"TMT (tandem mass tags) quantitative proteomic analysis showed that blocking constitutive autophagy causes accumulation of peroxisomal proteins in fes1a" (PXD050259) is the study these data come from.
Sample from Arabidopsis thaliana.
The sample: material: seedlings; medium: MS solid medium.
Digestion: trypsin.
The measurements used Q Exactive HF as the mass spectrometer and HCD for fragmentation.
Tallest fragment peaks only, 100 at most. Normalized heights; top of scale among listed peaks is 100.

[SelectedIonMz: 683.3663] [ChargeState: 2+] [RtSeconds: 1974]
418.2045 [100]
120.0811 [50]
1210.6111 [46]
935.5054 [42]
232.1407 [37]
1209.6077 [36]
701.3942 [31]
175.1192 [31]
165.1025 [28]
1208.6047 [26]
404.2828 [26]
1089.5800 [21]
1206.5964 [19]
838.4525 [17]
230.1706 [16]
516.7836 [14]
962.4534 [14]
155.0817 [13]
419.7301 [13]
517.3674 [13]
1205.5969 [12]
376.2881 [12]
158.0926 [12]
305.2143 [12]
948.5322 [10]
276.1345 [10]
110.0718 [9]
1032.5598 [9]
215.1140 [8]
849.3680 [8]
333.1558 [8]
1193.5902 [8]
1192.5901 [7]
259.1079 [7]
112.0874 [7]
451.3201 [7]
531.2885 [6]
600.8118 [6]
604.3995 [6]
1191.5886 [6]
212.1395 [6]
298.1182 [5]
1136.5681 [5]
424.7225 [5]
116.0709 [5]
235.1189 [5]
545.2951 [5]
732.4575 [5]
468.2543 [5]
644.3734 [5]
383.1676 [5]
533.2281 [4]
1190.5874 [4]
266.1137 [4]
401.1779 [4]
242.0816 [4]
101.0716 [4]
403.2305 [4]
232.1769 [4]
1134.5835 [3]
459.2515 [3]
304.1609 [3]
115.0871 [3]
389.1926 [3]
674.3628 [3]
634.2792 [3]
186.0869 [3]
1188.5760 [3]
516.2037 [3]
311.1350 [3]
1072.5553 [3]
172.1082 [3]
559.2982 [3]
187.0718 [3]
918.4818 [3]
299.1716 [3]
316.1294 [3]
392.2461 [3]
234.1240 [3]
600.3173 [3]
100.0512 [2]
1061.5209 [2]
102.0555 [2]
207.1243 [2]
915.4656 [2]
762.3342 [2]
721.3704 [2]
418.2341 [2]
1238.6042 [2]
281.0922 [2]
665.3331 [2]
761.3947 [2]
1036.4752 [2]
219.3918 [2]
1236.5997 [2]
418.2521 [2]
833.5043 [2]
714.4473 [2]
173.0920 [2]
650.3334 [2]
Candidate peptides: {"[+304.2071]-VLSQTDGEGR": "99%"}
Mods: a TMTpro tag on the N-terminus
Calculated monoisotopic mass: 1364.7220 Da
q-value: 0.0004
Protein: 1-aminocyclopropane-1-carboxylate oxidase 4 (ACO4, Q06588)
Species: Arabidopsis thaliana
Neutral mass: 1364.718 Da
Peak assignments: 101.0716 Imm-Q | 102.0555 Imm-E | 112.0874 Imm-R-NH3 | 158.0926 y1-NH3 | 175.1192 y1 | 215.1140 y2-NH3 | 232.1407 y2 | 305.2143 whole tag | 376.2881 a1 | 401.1779 y4-NH3 | 404.2828 b1 | 418.2045 y4 | 516.2037 y5-NH3 | 517.3674 b2 | 533.2281 y5 | 604.3995 b3 | 634.2792 y6 | 674.3628 prec-H2O^2 | 714.4473 b4-H2O | 732.4575 b4 | 762.3342 y7 | 833.5043 b5 | 849.3680 y8 | 948.5322 b6 | 962.4534 y9